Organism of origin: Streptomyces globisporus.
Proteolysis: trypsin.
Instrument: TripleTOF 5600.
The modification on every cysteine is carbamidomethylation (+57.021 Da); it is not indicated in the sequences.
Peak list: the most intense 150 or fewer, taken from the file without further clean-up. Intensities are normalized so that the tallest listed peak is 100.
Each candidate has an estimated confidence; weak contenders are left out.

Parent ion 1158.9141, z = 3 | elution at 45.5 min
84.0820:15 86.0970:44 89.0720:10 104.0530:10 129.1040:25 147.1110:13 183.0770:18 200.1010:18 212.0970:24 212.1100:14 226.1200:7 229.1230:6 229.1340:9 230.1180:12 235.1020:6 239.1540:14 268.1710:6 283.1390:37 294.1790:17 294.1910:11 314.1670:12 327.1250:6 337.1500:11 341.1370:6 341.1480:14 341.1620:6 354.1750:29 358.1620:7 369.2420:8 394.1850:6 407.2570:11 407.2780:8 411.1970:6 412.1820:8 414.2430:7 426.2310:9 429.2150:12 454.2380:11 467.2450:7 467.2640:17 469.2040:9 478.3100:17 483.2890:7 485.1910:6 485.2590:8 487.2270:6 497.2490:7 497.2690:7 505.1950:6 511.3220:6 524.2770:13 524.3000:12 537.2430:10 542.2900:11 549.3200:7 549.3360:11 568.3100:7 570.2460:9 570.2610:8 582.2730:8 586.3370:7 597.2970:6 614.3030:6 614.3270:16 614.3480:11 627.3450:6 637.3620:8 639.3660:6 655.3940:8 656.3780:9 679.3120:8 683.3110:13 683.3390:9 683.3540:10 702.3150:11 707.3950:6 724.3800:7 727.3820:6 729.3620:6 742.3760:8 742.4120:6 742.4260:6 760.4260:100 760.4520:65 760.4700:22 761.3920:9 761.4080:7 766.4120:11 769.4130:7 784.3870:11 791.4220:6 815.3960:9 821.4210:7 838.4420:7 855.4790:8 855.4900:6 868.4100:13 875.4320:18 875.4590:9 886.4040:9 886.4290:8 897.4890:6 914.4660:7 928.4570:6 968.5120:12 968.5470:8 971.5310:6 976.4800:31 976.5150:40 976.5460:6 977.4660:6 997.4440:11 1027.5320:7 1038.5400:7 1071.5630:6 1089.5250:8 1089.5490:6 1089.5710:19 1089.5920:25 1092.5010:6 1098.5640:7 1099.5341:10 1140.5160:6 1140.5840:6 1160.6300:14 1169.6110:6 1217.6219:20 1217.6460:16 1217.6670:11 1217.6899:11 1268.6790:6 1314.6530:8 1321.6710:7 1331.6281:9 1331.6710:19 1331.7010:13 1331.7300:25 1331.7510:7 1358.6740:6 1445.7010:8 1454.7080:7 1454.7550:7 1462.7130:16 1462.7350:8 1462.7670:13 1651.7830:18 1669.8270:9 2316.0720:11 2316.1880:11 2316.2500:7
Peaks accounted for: 84.0820 imm. K-NH3, 86.0970 imm. L/I, 104.0530 imm. M, 147.1110 y1, 183.0770 b2-NH3, 200.1010 b2, 229.1340 a3, 283.1390 int PNA, 294.1790 y2, 341.1480 b4-NH3, 354.1750 int PNAA, 407.2570 y3, 411.1970 b5-H2O, 412.1820 b5-NH3, 429.2150 b5, 478.3100 y4, 524.2770 b6-H2O, 542.2900 b6, 549.3360 y5, 614.3270 int PNAALF, 637.3620 b7-H2O, 760.4260 y7, 766.4120 b8-H2O, 838.4420 b9-NH3, 875.4590 y8, 968.5470 b10, 976.5150 y9, 1071.5630 y10-H2O, 1089.5920 y10, 1140.5840 b12, 1160.6300 y11, 1217.6460 y12, 1268.6790 b13, 1314.6530 y13-NH3, 1331.7010 y13, 1445.7010 y14-NH3, 1454.7080 b30-H2O++, 1454.7550 b15, 1462.7350 y14, 1669.8270 b18
Possible peptides: {"AQGTALLEALGDKADGGTIVMMNGAITDPNAALFK": 0.98}
Formula: C150H248N40O50S2
Calculated mass: 3473.7534 Da
Matched intensity: 37%
Bond coverage: 21 of 34
Order not fixed by the main ion series: A1-Q2, G3-A5, L7-L10, G11-D12, A14-D15, G16-T18, I19-M21, P29-N30